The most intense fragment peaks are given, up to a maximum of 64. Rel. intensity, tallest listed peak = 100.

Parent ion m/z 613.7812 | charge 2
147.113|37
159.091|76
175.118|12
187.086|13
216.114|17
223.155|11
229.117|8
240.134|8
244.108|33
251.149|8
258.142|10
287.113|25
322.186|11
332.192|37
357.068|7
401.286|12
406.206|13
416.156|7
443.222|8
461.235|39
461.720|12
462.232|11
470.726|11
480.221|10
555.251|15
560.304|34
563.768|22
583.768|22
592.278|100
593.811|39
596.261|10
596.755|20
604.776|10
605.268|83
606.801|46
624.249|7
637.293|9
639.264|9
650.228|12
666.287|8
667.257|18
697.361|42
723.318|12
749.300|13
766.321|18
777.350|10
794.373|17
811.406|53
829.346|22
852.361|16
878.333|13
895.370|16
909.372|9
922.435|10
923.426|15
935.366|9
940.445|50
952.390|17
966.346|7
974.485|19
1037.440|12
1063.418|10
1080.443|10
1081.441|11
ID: [Carbamyl]-GWENHVEGQK [99%]
Calculated monoisotopic mass: 1225.5476 Da
Precursor error: +0.2 ppm
Protein: Cytoplasmic dynein 1 heavy chain 1 (DYNC1H1, Q14204)
Position in protein: 672-681
Protein's organism: Homo sapiens
Observed mass: 1225.548 Da
Order not shown by the fragments: none
Peaks accounted for: 147.113 -> y1; 159.091 -> imm. W; 229.117 -> int. VE; 258.142 -> y2-NH3; 287.113 -> b2; 332.192 -> y3; 406.206 -> y7++; 416.156 -> b3; 443.222 -> y4-H2O; 461.235 -> y4; 461.720 -> y8-H2O++; 470.726 -> y8++; 480.221 -> int. ENHV; 555.251 -> y9-NH3++; 560.304 -> y5; 563.768 -> y9++; 604.776 -> parent-H2O++; 605.268 -> parent-NH3++; 639.264 -> a5; 650.228 -> b5-NH3; 667.257 -> b5; 697.361 -> y6; 749.300 -> b6-NH3; 766.321 -> b6; 794.373 -> y7-NH3; 811.406 -> y7; 878.333 -> b7-NH3; 895.370 -> b7; 922.435 -> y8-H2O; 923.426 -> y8-NH3; 935.366 -> b8-NH3; 940.445 -> y8; 952.390 -> b8; 1063.418 -> b9-NH3; 1080.443 -> b9; 1081.441 -> b9 isotope

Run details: In terms of species, the sample is from Homo sapiens. Digestion was done with trypsin. Fragmentation mode: HCD.